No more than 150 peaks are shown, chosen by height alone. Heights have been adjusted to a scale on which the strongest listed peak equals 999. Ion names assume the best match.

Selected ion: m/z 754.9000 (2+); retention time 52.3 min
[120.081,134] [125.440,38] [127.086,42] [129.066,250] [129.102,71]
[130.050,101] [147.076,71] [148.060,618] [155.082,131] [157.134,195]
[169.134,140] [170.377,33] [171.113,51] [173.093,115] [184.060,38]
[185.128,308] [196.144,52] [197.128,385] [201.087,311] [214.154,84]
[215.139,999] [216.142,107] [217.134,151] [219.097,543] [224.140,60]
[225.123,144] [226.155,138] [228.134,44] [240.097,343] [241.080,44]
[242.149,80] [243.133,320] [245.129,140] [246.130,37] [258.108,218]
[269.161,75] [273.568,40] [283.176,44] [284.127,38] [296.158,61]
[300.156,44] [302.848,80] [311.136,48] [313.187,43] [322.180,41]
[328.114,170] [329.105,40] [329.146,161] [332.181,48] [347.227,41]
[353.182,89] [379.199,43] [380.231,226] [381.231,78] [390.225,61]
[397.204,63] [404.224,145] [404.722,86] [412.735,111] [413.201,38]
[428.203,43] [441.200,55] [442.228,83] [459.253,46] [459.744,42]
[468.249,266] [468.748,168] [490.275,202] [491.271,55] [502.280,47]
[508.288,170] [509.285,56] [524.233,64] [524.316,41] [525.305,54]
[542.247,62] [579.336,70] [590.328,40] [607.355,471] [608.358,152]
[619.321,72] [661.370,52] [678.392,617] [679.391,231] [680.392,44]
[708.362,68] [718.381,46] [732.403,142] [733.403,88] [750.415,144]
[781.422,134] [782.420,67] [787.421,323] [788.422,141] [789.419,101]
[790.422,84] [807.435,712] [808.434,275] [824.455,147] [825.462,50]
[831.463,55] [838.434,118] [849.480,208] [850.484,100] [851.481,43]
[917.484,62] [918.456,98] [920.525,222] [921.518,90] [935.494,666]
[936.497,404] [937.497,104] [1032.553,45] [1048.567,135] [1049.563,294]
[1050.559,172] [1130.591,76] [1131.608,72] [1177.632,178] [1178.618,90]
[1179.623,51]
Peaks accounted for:
* 148.060 = y1
* 219.097 = y2
* 332.181 = y3
* 243.133 = b2
* 397.204 = b4
* 750.415 = b7
* 849.480 = b8
* 920.525 = b9
* 1049.563 = b10
* 1177.632 = b11
* 130.050 = y1-H2O
* 201.087 = y2-H2O
* 442.228 = y4-H2O
* 225.123 = b2-H2O
* 322.180 = b3-H2O
* 379.199 = b4-H2O
* 732.403 = b7-H2O
* 831.463 = b8-H2O
* 215.139 = a2
* 283.176 = int GPK
* 300.156 = int VAE
* 311.136 = int AEQ-H2O
* 313.187 = int QLA
* 329.146 = int AEQ
* 380.231 = int PGPK
* 508.288 = int PGPKQ
* 524.316 = int PKQVA
* 607.355 = int PGPKQV
* 216.142 = a2 isotope
* 381.231 = int PGPK isotope
* 608.358 = int PGPKQV isotope
* 733.403 = b7-H2O isotope
* 850.484 = b8 isotope
* 851.481 = b8 2nd isotope
* 1050.559 = b10 isotope
Potential peptides:
#1 ELPGPKQVAEQLAE [99%]
Modifications: none; Calculated mass: 1507.7882 Da; Intensity explained: 37%; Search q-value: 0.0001; Measured neutral mass: 1507.785 Da; Peptide ends: one end was not made by the enzyme; Stretches of unproven order: E1-L2, P3-G4, P5-Q7

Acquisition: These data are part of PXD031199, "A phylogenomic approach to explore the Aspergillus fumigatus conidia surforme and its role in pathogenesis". Sample conditions: material: conidial surface peptides (trypsin shaving); medium: potato dextrose agar. Protease used: trypsin. Acquisition instrument: Q Exactive HF.